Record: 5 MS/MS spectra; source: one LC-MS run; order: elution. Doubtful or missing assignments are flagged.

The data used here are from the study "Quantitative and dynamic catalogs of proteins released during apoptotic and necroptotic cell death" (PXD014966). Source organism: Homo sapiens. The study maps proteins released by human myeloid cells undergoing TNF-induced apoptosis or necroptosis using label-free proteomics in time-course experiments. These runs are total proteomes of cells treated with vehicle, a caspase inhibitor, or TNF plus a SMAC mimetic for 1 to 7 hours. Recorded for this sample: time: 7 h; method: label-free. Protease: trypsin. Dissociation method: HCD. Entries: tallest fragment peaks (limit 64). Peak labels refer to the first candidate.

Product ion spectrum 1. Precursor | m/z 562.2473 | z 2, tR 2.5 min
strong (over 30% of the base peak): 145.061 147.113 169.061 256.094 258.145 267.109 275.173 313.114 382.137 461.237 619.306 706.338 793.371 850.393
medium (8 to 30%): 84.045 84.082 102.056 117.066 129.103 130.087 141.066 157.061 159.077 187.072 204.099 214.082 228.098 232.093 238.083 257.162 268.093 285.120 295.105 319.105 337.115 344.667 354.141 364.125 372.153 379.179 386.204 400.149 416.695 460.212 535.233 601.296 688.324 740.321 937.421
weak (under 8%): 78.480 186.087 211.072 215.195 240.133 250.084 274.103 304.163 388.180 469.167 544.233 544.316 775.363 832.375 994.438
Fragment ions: 84.045 = imm E-H2O | 84.082 = imm K-NH3 | 102.056 = a1 | 117.066 = int. GS-CO | 129.103 = y1-H2O | 130.087 = y1-NH3 | 145.061 = int. GS | 147.113 = y1 | 159.077 = a2 | 169.061 = b2-H2O | 187.072 = b2 | 214.082 = int. SGS-H2O | 232.093 = int. SGS | 256.094 = b3-H2O | 257.162 = y2-H2O | 258.145 = y2-NH3 | 274.103 = b3 | 275.173 = y2 | 313.114 = b4-H2O | 344.667 = y7-H2O^2+ | 386.204 = y3-H2O | 388.180 = y8-H2O^2+ | 400.149 = b5-H2O | 416.695 = y9-H2O^2+ | 460.212 = y10-H2O^2+ | 461.237 = y4 | 601.296 = y6-H2O | 619.306 = y6 | 688.324 = y7-H2O | 706.338 = y7 | 775.363 = y8-H2O | 793.371 = y8 | 832.375 = y9-H2O | 850.393 = y9 | 937.421 = y10 | 994.438 = y11
Match: EGSGSSGTGEQK
Estimated confidence: confident, 99%

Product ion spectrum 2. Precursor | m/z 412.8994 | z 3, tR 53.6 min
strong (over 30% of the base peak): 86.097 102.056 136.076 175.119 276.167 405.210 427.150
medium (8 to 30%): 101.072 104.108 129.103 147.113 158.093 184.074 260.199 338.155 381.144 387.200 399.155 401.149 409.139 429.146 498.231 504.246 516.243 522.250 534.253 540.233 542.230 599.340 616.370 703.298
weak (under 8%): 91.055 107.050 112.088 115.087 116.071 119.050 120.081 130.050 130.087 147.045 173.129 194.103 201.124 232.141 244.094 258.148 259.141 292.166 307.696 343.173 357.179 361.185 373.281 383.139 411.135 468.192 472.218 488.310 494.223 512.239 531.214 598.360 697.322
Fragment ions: 86.097 = imm L/I | 101.072 = imm Q | 102.056 = imm E | 129.103 = y1-H2O | 130.087 = y1-NH3 | 136.076 = imm Y | 147.113 = y1 | 260.199 = y2 | 292.166 = b2 | 357.179 = int. QDI | 373.281 = y3 | 488.310 = y4 | 504.246 = b4-H2O | 598.360 = y5-H2O | 599.340 = y5-NH3 | 616.370 = y5
Match: KYETVQDILK
Estimated confidence: confident, 99%

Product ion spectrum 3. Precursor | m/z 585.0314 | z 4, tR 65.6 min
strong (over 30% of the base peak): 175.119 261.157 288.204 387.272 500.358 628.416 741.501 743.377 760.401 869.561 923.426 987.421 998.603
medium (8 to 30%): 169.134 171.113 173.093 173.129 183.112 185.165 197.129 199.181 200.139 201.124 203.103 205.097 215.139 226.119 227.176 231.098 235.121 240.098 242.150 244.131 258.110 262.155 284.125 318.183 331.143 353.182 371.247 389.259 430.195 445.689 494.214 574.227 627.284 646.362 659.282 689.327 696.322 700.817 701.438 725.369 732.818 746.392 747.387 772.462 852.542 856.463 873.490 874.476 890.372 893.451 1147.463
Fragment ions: 244.131 = y2-NH3 | 261.157 = y2 | 318.183 = int. IFG | 331.143 = int. GIC(+57.02) | 371.247 = b3-H2O | 389.259 = b3 | 445.689 = y7^2+ | 494.214 = y8^2+ | 574.227 = y9^2+ | 627.284 = y11-CH4SO^2+ | 646.362 = b5 | 659.282 = y11^2+ | 700.817 = y12-CH4SO^2+ | 732.818 = y12^2+ | 743.377 = b6-NH3 | 760.401 = b6 | 856.463 = b7-NH3 | 873.490 = b7 | 890.372 = y7 | 923.426 = y8-CH4SO | 987.421 = y8 | 1147.463 = y9
Match: KFIQENIFGIC(+57.02)PHM(+15.99)TEDNK
Estimated confidence: confident, 99%

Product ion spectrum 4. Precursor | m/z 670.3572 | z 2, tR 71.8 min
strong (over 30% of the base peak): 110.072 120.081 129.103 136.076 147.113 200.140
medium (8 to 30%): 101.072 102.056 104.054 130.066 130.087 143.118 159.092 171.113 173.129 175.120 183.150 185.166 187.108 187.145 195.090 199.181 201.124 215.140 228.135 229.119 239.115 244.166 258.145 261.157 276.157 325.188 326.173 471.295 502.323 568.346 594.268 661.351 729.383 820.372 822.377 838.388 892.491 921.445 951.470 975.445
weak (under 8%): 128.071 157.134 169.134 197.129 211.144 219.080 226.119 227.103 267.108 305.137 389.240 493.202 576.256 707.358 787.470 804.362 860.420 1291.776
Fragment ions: 101.072 = imm Q | 102.056 = imm E | 110.072 = imm H | 129.103 = y1-H2O | 130.087 = y1-NH3 | 147.113 = y1 | 159.092 = imm W | 239.115 = b2 | 258.145 = y2-H2O | 276.157 = y2 | 389.240 = y3 | 502.323 = y4 | 661.351 = prec-H2O^2+ | 787.470 = y7 | 820.372 = b7-H2O | 838.388 = b7 | 951.470 = b8
Match: HTQWGIDILEK
Estimated confidence: confident, 99%

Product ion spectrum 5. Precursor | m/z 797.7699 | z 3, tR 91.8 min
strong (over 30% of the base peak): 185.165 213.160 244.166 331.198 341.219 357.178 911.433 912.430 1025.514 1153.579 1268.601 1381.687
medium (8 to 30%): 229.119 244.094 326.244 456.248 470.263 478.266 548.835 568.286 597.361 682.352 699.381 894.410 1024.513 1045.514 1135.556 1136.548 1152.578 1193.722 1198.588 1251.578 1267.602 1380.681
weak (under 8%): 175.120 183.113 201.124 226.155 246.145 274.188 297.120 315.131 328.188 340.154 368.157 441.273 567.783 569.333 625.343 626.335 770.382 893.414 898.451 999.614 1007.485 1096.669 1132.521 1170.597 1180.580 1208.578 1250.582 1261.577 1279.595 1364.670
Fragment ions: 548.835 = y10^2+ | 597.361 = y11^2+ | 682.352 = b6-NH3 | 699.381 = b6 | 999.614 = y9 | 1096.669 = y10 | 1170.597 = a10 | 1180.580 = b10-H2O | 1193.722 = y11 | 1198.588 = b10
Match: VREVSQPDWTPPPEVTLVLTK
Estimated confidence: tentative, 60%
Other possibilities: other (tentative, 40%)
Likely interfering peptide: LVIDQIDNGFFSPK (2+), giving 213.160 = b2 | 244.166 = y2 | 326.244 = b3 | 331.198 = y3 | 441.273 = b4 | 478.266 = y4 | 569.333 = b5 | 911.433 = y8 | 1024.513 = y9 | 1152.578 = y10 | 1267.602 = y11 | 1380.681 = y12